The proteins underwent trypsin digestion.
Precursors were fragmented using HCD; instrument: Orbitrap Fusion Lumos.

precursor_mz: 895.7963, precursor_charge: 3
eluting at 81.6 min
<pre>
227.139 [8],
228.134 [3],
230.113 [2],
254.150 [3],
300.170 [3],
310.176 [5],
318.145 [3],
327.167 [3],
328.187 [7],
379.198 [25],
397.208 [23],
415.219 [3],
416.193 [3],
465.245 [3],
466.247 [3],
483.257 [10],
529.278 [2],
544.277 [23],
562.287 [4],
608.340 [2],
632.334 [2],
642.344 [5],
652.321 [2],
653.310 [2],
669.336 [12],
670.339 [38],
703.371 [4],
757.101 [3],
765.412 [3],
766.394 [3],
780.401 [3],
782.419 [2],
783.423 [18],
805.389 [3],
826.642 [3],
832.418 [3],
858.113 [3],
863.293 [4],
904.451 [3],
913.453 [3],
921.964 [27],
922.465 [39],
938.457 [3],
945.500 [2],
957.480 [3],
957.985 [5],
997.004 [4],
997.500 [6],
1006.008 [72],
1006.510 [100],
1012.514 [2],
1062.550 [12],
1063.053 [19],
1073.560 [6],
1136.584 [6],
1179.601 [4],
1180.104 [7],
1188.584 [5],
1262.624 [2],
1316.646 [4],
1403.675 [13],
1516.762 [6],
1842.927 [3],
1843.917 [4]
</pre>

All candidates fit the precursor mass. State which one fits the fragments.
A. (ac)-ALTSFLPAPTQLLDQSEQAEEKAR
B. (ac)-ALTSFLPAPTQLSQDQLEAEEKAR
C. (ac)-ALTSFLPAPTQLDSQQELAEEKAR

Answer B: (ac)-ALTSFLPAPTQLSQDQLEAEEKAR. Ion types: b and y; matched: 14 for A, 19 for B and 16 for C.

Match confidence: confident
Fragment annotation: 227.14 -> b2, 230.11 -> int TQ, 310.18 -> b3-H2O, 327.17 -> int PTQ, 328.19 -> b3, 397.21 -> b4-H2O, 415.22 -> b4, 544.28 -> b5-H2O, 562.29 -> b5, 608.34 -> int PAPTQL, 632.33 -> y5, 703.37 -> y6, 832.42 -> y7, 858.11 -> y23^3, 913.45 -> y16-NH3^2, 921.96 -> y16^2, 922.47 -> y16^2+i, 945.50 -> y8, 957.48 -> y17^2, 957.99 -> y17^2+i, 997.00 -> y18-H2O^2, 997.50 -> y18-NH3^2, 1006.01 -> y18^2, 1006.51 -> y18^2+i, 1062.55 -> y19^2, 1063.05 -> y19^2+i, 1073.56 -> y9, 1179.60 -> y21^2, 1180.10 -> y21^2+i, 1188.58 -> y10, 1316.65 -> y11, 1403.68 -> y12, 1516.76 -> y13, 1842.93 -> y16, 1843.92 -> y16+i